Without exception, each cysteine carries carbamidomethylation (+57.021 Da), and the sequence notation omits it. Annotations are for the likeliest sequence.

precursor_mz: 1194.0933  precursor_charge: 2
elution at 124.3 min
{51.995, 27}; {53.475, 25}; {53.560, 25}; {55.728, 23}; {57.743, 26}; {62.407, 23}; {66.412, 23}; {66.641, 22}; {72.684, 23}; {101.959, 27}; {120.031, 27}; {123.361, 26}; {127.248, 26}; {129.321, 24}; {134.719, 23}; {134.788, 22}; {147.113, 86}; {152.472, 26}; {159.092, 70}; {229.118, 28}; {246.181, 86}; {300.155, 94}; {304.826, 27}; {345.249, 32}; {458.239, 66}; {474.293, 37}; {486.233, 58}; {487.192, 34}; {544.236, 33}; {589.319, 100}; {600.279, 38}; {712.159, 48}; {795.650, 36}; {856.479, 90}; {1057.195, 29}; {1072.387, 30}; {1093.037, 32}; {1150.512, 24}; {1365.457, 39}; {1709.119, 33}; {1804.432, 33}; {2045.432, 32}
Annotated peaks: 147.11 (y1 +K), 246.18 (y2 +V), 345.25 (y3 +V), 474.29 (y4 +E), 589.32 (y5 +D), 856.48 (y8 +PGL), 229.12 (b2 +ID), 300.16 (b3 +A), 486.23 (b4 +W), 600.28 (b5 +N), 458.24 (a4), 487.19 (int(DAWN)), 159.09 (imm(W))
Interpretation: IDAWNSDNLPIYEPGLDEVVK
Posterior probability: 0.99
Chemical formula: C108H163N25O36; Calculated monoisotopic mass: 2386.1693 Da; Explained intensity: 50%; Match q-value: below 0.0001; Source protein: UDP-glucose 6-dehydrogenase (CNAG_04969, J9VR87); Protein positions: 44-64; Species: Cryptococcus neoformans; Neutral mass: 2386.172 Da; Order not fixed by the main ion series: I1-D2, S6-E13, P14-L16

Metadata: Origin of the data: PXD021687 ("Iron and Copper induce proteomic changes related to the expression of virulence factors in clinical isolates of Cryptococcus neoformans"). The analysed material came from Cryptococcus neoformans VNI. The protease here was trypsin. The instrument in this experiment was Q Exactive HF.